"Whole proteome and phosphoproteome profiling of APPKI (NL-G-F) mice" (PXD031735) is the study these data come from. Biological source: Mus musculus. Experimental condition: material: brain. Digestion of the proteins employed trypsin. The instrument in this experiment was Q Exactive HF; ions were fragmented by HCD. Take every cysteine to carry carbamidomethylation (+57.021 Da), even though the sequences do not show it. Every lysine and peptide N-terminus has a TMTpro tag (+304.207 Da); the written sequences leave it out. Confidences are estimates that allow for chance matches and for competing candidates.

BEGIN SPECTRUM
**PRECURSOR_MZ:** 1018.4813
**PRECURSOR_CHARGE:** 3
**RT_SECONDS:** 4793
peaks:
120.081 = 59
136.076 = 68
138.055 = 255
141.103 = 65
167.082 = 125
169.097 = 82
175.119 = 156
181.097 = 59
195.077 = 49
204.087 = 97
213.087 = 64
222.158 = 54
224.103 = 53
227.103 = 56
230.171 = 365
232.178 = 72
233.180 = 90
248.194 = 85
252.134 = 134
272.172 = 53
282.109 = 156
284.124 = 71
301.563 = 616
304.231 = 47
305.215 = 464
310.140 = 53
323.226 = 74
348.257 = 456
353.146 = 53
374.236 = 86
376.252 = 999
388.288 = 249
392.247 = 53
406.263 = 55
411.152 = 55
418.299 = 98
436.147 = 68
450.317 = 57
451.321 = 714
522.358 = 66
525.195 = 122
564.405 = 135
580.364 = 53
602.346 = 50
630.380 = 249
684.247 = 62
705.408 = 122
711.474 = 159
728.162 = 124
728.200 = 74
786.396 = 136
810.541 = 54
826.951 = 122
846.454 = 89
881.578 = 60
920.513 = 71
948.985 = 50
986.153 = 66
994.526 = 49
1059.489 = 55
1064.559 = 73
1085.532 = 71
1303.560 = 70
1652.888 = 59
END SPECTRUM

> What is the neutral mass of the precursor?
3052.422 Da, calculated as (m/z − 1.00728) × 3.

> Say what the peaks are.
451.321,y1 +K
564.405,y2 +L
711.474,y3 +F
810.541,y4 +V
881.578,y5 +A
705.408,y9 2+
1652.888,y11 +QD
826.951,y11 2+
948.985,y13 2+ +ED
1085.532,y16 2+ +TGD
376.252,b1 +A
602.346,b3 +PE
786.396,b5-H3PO4
1059.489,b8-H3PO4
1303.560,b10-H3PO4
348.257,a1
120.081,imm. F
305.215,cleaved tag

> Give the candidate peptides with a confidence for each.
APES[Phospho]DTGDEDQDQERDAVFLK, fairly confident